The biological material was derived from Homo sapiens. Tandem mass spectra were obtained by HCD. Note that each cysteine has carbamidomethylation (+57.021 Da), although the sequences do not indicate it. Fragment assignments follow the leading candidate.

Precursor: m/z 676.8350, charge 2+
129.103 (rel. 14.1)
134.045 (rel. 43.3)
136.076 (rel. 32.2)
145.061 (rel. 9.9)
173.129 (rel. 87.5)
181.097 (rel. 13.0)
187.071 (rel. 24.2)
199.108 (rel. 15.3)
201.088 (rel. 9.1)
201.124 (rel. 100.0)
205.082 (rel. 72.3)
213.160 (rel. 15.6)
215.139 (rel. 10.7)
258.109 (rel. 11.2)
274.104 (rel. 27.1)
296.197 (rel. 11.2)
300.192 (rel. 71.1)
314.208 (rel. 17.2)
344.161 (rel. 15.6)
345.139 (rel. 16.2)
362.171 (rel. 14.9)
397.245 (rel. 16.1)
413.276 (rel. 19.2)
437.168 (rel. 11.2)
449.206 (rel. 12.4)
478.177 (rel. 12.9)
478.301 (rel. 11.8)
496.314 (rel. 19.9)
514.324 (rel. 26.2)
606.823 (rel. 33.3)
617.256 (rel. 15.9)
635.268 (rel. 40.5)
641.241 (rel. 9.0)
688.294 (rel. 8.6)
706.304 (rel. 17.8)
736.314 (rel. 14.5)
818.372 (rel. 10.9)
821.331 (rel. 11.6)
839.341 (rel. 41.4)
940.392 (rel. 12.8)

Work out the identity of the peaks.
134.045  y1
205.082  y2
478.177  y5
641.241  y6
839.341  y8
940.392  y9
201.124  b2
300.192  b3
413.276  b4
514.324  b5
187.071  y2-18
821.331  y8-18
496.314  b5-18
173.129  a2
145.061  internal-SG
181.097  internal-TP-18
199.108  internal-TP
201.088  internal-EA
213.160  internal-VL
215.139  internal-LT
258.109  internal-GEA
274.104  internal-SGE
296.197  internal-VLT-18
314.208  internal-VLT
344.161  internal-PTY-18
345.139  internal-SGEA
362.171  internal-PTY
437.168  internal-YSGE
449.206  internal-PTYS
635.268  internal-PTYSGE
136.076  Imm-Y

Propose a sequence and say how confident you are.
TVVLTPTYSGEAD
How sure: 99%

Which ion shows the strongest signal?
The peak at m/z 201.124 is the ion b2, which here means the first 2 residues (TV), charge 1+.

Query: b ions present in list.
b2, b3, b4 and b5.

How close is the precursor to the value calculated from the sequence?
theoretical_mz=676.8326; error=+3.5 ppm.